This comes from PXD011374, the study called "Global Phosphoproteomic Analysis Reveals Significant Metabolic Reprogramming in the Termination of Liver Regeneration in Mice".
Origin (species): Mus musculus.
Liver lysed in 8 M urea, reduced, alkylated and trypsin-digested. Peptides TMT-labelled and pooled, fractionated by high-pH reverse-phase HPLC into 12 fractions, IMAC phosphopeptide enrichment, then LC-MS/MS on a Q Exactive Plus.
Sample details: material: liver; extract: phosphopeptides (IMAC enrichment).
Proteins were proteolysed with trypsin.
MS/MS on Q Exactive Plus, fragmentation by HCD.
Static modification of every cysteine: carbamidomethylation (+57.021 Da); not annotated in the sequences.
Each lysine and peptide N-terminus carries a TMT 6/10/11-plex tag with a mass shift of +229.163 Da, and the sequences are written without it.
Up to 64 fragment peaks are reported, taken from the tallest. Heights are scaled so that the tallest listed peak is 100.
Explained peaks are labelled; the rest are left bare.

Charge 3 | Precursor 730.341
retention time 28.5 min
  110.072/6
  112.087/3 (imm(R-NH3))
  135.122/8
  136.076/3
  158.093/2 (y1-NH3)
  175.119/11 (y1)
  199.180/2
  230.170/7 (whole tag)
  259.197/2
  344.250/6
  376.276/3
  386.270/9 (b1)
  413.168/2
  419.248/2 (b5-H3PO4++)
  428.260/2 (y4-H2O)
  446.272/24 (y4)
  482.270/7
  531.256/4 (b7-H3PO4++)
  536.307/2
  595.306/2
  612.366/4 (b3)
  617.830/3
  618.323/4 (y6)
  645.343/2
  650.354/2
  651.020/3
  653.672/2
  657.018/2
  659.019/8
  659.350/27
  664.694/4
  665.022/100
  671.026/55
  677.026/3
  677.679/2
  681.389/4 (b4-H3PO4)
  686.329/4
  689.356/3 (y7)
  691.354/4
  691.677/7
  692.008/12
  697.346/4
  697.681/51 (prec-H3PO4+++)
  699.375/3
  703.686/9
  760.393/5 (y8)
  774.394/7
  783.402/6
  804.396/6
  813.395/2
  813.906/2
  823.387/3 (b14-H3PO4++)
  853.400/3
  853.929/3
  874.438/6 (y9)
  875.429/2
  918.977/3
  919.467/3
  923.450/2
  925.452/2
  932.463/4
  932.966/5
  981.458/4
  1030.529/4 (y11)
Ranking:
  RPES[Phospho]RGS[Phospho]GVNAAGDGTIR [99%]
Share of listed intensity explained: 29%
Cleavages seen: 9 of 17
Species: Mus musculus
Neutral mass: 2188.001 Da
Residues the ladder does not order: P2-E3, S4-S7, G8-V9, G13-D14, G15-I17